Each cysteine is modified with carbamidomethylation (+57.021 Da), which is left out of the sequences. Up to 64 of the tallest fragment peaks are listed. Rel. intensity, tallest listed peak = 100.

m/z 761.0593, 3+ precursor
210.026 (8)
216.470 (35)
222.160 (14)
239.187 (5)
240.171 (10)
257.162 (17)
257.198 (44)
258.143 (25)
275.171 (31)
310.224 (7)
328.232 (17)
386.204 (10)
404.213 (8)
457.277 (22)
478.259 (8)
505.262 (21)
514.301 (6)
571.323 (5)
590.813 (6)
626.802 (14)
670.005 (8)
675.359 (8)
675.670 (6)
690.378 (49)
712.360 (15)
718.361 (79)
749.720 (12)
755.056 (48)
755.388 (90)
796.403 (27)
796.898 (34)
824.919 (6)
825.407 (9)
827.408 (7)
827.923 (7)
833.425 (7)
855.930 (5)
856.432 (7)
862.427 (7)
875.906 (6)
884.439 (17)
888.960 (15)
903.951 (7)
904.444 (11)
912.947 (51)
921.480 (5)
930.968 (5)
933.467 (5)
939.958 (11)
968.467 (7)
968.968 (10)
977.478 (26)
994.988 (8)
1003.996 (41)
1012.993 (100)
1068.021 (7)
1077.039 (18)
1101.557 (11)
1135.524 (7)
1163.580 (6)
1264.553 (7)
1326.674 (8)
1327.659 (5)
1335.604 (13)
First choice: KKAEGGGGGGRPGAPAAGDGKTEQK (99%)
Mods: none; Chemical formula: C93H157N33O34; Share of listed intensity explained: 83%; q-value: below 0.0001; Protein match: Heterogeneous nuclear ribonucleoprotein U (HNRNPU, Q00839); Location: 214-238; Protein's organism: Homo sapiens; Precursor neutral mass: 2280.156 Da; Order taken from the database: G8-R11, P12-A14, P15-A16, G18-D19
Assignments: 275.171 -> y2, 404.213 -> y3, 505.262 -> y4, 690.378 -> y6, 862.427 -> y8, 933.467 -> y9, 1101.557 -> y11, 1326.674 -> y14, 827.408 -> y18++, 855.930 -> y19++, 884.439 -> y20++, 912.947 -> y21++, 977.478 -> y22++, 1012.993 -> y23++, 1077.039 -> y24++, 718.361 -> y24+++, 257.198 -> b2, 328.232 -> b3, 457.277 -> b4, 514.301 -> b5, 571.323 -> b6, 478.259 -> b11++, 590.813 -> b14++, 796.403 -> b19++, 824.919 -> b20++, 888.960 -> b21++, 1003.996 -> b23++, 1068.021 -> b24++, 257.162 -> y2-H2O, 258.143 -> y2-NH3, 386.204 -> y3-H2O, 903.951 -> y21-H2O++, 904.444 -> y21-NH3++, 968.467 -> y22-H2O++, 968.968 -> y22-NH3++, 239.187 -> b2-H2O, 240.171 -> b2-NH3, 310.224 -> b3-H2O, 1163.580 -> b14-NH3, 930.968 -> b22-NH3++, 994.988 -> b23-H2O++, 755.056 -> precursor-H2O+++, 755.388 -> precursor-NH3+++, 796.898 -> b19++ 13C, 856.432 -> y19++ 13C

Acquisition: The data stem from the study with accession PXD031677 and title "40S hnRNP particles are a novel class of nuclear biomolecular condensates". The analysed material came from Homo sapiens. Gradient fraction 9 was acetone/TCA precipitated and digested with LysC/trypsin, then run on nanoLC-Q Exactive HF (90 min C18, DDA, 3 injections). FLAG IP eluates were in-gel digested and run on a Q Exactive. Proteins were digested with trypsin.